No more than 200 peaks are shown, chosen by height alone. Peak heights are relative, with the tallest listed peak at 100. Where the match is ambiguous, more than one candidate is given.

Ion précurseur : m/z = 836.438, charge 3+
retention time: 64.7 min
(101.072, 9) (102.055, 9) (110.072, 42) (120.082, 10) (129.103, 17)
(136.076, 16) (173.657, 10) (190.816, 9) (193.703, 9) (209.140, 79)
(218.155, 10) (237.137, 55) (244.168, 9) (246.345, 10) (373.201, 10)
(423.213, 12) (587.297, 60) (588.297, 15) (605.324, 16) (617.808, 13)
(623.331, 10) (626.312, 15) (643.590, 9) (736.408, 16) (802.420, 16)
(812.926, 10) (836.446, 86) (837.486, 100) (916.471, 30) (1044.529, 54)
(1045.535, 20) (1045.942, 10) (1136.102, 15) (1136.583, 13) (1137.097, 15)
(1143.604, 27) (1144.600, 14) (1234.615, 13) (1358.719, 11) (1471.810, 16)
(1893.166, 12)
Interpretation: HVWSIINDANTLVQNSKPWER, probability 99%
Modified residues: none
Molecular formula: C112H171N33O33
Matched intensity: 58%
Backbone bonds with an ion: 10 of 20
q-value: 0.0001
Protein's organism: Saccharomyces cerevisiae
Residues the ladder does not order: H1-V2, S4-I5, N7-T11, S16-K17, P18-R21
Fragment assignments:
587.30: y(4)
802.42: y(6)
916.47: y(7)
1044.53: y(8)
1143.60: y(9)
1136.10: y(19)²⁺
237.14: b(2)
423.21: b(3)
623.33: b(5)
736.41: b(6)
626.31: b(11)²⁺
605.32: b(5)-H2O
1234.62: b(11)-NH3
617.81: b(11)-NH3²⁺
209.14: a(2)
101.07: imm Q
102.06: imm E
110.07: imm H
588.30: y(4) M+1
1045.54: y(8) M+1
1144.60: y(9) M+1

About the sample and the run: Taxon: Saccharomyces cerevisiae. Conditions of this sample: material: mitochondria; genotype: fmp40 deletion; method: Orbitrap Exploris 480, DDA positive mode. The digestion used trypsin. Fragmentation technique: HCD.